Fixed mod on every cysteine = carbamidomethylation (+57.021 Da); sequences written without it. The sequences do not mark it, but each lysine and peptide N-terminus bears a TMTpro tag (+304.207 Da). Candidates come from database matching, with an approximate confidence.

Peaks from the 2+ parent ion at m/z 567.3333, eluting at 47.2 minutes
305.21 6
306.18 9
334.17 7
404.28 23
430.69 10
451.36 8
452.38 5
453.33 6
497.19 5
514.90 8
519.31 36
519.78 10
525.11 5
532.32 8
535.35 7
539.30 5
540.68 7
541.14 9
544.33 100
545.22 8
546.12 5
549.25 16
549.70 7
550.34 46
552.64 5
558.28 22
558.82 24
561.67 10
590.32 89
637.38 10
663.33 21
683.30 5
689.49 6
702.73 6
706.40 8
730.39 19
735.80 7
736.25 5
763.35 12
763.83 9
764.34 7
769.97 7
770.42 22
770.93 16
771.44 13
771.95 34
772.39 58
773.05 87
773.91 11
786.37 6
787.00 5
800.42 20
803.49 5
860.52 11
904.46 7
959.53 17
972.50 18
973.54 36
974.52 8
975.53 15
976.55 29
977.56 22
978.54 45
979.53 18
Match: VADVNGVR
Confidence: almost certain
PTMs: only the fixed ones
Molecular formula: C42[13C]7H85N13[15N]2O15
Theoretical neutral mass: 1132.6525 Da
Precursor mass error: -0.4 ppm
Intensity explained: 27%
Backbone bonds with an ion: 6 of 7
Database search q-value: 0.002
From protein: Putative secreted protein (KY5_0172, A0A291Q0G6)
Neutral mass: 1132.652 Da
Peak labels:
* 404.28 = b1
* 544.33 = y5
* 545.22 = y5 13C
* 558.28 = precursor-H2O^2
* 590.32 = b3
* 689.49 = b4
* 730.39 = y7
* 786.37 = b5-NH3
* 803.49 = b5
* 860.52 = b6
* 959.53 = b7

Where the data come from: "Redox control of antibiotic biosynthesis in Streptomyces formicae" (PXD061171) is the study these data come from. The sample was prepared from Streptomyces formicae. Conditions of this sample: material: whole-cell biomass; medium: SFM agar; time: 5 days growth. The protease here was trypsin. Instrument: Orbitrap Eclipse, CID. Low-resolution MS/MS; allow 0.5 m/z on fragment masses.